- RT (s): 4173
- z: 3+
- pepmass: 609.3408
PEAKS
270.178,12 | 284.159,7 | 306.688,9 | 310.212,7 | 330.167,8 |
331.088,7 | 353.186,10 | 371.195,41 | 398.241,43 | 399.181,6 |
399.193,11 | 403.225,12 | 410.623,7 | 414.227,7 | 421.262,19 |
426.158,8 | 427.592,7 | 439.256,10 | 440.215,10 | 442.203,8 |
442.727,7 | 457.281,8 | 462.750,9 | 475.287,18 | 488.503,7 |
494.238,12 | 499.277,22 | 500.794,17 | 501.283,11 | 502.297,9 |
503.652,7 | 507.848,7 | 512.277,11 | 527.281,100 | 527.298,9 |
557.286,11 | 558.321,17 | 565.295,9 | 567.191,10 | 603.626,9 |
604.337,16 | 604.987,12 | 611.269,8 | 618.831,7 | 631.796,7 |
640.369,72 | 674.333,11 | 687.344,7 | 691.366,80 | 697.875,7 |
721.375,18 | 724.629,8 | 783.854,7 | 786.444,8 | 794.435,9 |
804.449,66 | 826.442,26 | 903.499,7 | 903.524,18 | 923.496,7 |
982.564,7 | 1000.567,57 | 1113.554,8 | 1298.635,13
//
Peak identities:
475.287: y4
604.337: y5 +E
691.366: y6 +S
804.449: y7 +L
903.524: y8 +V
1000.567: y9 +P
500.794: y9++
270.178: b2 +[Carbamidomethyl]-VI
398.241: b3 +Q
527.281: b4 +E
640.369: b5 +I
826.442: b6 +W
923.496: b7 +P
457.281: y4-H2O
674.333: y6-NH3
786.444: y7-H2O
982.564: y9-H2O
310.212: int. PVL
330.167: int. LSE
371.195: int. IQE
Top candidate: [Carbamidomethyl]-VIQEIWPVLSETLNK [fair]
Measured neutral mass: 1825.001 Da

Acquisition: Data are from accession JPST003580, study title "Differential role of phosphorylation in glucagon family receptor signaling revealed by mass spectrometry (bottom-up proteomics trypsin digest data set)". The sample was sourced from Homo sapiens. Sample conditions: strain: FreeStyle 293-F; material: cells; treatment: vehicle (DMSO); time: 10 min. Protease for the digest: trypsin.